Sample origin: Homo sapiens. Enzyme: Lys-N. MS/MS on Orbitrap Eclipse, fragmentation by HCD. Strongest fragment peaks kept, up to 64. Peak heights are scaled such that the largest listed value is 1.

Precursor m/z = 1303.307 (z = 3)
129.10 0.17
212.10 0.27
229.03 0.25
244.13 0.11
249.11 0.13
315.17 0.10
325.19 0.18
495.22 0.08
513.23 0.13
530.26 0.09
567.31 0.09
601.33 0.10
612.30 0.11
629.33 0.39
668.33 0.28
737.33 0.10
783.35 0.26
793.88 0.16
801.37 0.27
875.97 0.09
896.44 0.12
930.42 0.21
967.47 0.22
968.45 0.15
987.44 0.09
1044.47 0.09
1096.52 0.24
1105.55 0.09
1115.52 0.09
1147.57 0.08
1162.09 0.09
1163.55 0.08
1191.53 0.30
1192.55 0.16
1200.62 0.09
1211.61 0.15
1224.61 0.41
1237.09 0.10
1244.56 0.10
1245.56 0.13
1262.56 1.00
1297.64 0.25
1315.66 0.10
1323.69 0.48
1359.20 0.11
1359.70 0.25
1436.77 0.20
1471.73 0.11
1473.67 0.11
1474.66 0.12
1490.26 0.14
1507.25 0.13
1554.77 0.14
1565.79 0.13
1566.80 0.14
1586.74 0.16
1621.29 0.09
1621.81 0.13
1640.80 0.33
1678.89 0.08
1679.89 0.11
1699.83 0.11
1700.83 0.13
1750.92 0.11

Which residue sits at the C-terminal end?
Glutamate (E).

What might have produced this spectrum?
KDATNVGDEGGFAPNILENSEALELVKEAIDKAGYTE (prob. 99%)

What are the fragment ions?
249.11: y2 +TE; 668.33: y6; 783.35: y7 +D; 896.44: y8 +I; 967.47: y9 +A; 1096.52: y10 +E; 1224.61: y11 +K; 1323.69: y12 +V; 1436.77: y13 +L; 1565.79: y14 +E; 1678.89: y15 +L; 1359.20: y25^2; 244.13: b2 +KD; 315.17: b3 +A; 530.26: b5 +TN; 629.33: b6 +V; 801.37: b8 +GD; 930.42: b9 +E; 987.44: b10 +G; 1044.47: b11 +G; 1191.53: b12 +F; 1262.56: b13 +A; 1473.67: b15 +PN; 737.33: b15^2; 1586.74: b16 +I; 793.88: b16^2; 1699.83: b17 +L; 1115.52: b22^2; 513.23: b5-17; 612.30: b6-17; 1244.56: b13-18; 1163.55: b23-17^2; 1554.77: b30-17^2; 601.33: a6; 1297.64: parent-17^3; 212.10: PN internal; 325.19: PNI internal; 1245.56: b13-18+i; 1359.70: y25^2+i; 1474.66: b15+i; 1566.80: y14+i; 1679.89: y15+i; 1700.83: b17+i

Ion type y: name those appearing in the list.
y2, y6, y7, y8, y9, y10, y11, y12, y13, y14, y15 and y25.

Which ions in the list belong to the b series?
b2, b3, b5, b6, b8, b9, b10, b11, b12, b13, b15, b16, b17 and b22.